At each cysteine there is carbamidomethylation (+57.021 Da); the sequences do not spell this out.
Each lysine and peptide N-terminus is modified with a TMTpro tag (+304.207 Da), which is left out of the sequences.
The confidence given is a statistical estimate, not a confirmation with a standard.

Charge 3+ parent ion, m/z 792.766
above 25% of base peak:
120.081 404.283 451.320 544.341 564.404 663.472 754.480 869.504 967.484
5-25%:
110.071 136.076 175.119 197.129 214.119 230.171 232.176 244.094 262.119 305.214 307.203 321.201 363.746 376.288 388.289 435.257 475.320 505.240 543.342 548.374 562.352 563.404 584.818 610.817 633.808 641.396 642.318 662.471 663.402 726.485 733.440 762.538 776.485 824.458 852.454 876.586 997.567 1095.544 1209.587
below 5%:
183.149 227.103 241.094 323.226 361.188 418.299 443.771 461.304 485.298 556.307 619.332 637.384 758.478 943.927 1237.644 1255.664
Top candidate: VAS[+79.9663]PLDQNGSFNVVIK
Chance of being right: 0.99
Modifications: phosphorylation on S3
Monoisotopic mass: 2375.2747 Da
Cleavages seen: 12 of 15
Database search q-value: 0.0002
From protein: MAX gene-associated protein (MGA, Q8IWI9)
Position in protein: 367-382
Species: Homo sapiens
Marked peaks:
  564.404 y2
  451.320 y1
  663.472 y3
  544.341 b3-H3PO4
  754.480 b5-H3PO4
  869.504 b6-H3PO4
  404.283 b1
  967.484 b6
  120.081 immonium F
  852.454 b5
  305.214 tag ion
  475.320 b2
  762.538 y4
  876.586 y5
  824.458 a5
  1095.544 b7
  262.119 int. FN
  376.288 a1
  997.567 b7-H3PO4
  641.396 b4-H3PO4
  244.094 int. DQ
  214.119 int. NV
  1209.587 b8
  642.318 b3
  361.188 int. FNV
  1255.664 b10-H3PO4

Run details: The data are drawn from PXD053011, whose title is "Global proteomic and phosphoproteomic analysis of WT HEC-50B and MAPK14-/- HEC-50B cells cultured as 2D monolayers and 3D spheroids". Sample: Homo sapiens. The sample: strain: HEC-50B; material: cells; time: 12 days culture; extract: phosphopeptides (Fe-NTA enrichment); mixed conditions: wild type and MAPK14 knockout, 2D monolayer and 3D spheroid; fraction: 3. Protease used: trypsin. Peptides were fragmented with HCD and the spectra were recorded on Orbitrap Exploris 480.